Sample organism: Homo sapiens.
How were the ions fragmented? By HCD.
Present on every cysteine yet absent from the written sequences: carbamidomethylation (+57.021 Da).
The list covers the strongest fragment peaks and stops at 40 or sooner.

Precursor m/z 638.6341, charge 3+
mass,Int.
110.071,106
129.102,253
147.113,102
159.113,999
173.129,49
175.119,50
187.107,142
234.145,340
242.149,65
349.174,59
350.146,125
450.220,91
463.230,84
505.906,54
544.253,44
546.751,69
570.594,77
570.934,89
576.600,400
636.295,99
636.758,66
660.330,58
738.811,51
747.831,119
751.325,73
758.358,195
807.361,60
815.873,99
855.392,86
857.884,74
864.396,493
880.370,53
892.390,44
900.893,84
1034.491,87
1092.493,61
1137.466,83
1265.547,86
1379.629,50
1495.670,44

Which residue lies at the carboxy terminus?
K (lysine).

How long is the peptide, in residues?
Residue count: 16.

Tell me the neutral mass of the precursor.
1912.880 Da = 3 × (m/z − 1.00728).

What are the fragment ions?
* 159.113 = a2
* 864.396 = y14^2
* 576.600 = y14^3
* 234.145 = y2
* 129.102 = y1-18
* 758.358 = y12^2
* 187.107 = b2
* 350.146 = internal PDH
* 110.071 = immonium H
* 147.113 = y1
* 636.295 = y5
* 815.873 = y13^2
* 450.220 = y4
* 855.392 = y14-18^2
* 1265.547 = y10
* 463.230 = internal PDHL
* 1137.466 = y9
* 751.325 = y6
* 807.361 = y13-17^2
* 349.174 = y3
* 880.370 = y7
* 544.253 = y13^3

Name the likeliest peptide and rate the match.
SVPDHLKEQEDWTDSK - 0.99